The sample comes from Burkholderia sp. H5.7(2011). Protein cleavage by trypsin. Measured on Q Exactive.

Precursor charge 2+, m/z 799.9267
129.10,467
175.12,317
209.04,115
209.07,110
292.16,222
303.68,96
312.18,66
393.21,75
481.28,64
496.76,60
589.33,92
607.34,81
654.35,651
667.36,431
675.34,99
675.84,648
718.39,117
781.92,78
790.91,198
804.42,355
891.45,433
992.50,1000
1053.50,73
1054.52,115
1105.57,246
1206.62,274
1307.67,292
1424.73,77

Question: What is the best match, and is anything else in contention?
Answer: YKTTITSHGGQIHR
How sure: confident, 99%

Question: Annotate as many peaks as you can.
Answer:
175.12: y1
292.16: b2
312.18: y2
393.21: b3
496.76: y9++
589.33: b5-H2O
607.34: b5
654.35: y12++
667.36: y6
718.39: y13++
790.91: prec-H2O++
804.42: y7
891.45: y8
992.50: y9
1105.57: y10
1206.62: y11
1307.67: y12
1424.73: b13

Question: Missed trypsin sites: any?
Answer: Missed after K2; count 1.

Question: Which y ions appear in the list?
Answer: y1, y2, y6, y7, y8, y9, y10, y11, y12 and y13.

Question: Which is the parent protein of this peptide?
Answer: Small ribosomal subunit protein bS6 (rpsF, A0AA88Z6G7, Burkholderia cepacia), residues 25 to 38; number of other genes with the same peptide: 1.

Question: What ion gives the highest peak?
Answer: m/z 992.50 is labelled y9, which refers to the last 9 residues (TSHGGQIHR), charge 1+.